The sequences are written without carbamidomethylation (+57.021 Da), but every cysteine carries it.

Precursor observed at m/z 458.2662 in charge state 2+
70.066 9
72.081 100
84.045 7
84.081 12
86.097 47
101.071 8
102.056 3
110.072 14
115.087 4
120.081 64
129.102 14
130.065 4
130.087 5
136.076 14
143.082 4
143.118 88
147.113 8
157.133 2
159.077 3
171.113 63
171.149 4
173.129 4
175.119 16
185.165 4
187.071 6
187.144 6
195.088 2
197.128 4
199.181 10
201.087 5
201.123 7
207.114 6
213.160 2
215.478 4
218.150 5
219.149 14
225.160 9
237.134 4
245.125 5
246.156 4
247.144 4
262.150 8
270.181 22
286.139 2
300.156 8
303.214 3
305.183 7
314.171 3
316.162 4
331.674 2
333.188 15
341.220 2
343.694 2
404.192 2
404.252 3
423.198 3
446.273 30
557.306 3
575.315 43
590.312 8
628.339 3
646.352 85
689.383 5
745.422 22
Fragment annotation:
- y1, 175.119
- y2, 262.150
- y3, 333.188
- y4, 446.273
- y5, 575.315
- y6, 646.352
- y7, 745.422
- b2, 171.113
- b3, 270.181
- b4, 341.220
- y2-NH3, 245.125
- y3-NH3, 316.162
- y5-H2O, 557.306
- y6-H2O, 628.339
- a2, 143.118
- internal-AS, 159.077
- internal-LV-CO, 185.165
- internal-AE, 201.087
- internal-LV, 213.160
- internal-VAE, 300.156
- internal-AEL, 314.171
- immonium V, 72.081
- immonium E-H2O, 84.045
- immonium L/I, 86.097
- immonium E, 102.056
Ranking:
  GLVAELASR	99%
Mass error: -0.7 ppm | Bond coverage: 7 of 8 | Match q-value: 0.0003 | From protein: Alanine--tRNA ligase (alaS, Q0RF65) | Residues: 873-881 | Organism: Frankia alni

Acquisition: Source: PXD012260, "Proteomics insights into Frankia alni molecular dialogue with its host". Species of origin: Frankia alni ACN14a. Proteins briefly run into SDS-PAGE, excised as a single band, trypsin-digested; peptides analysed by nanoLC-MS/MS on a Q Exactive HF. Sample details: strain: ACN14a. Digestion of the proteins employed trypsin.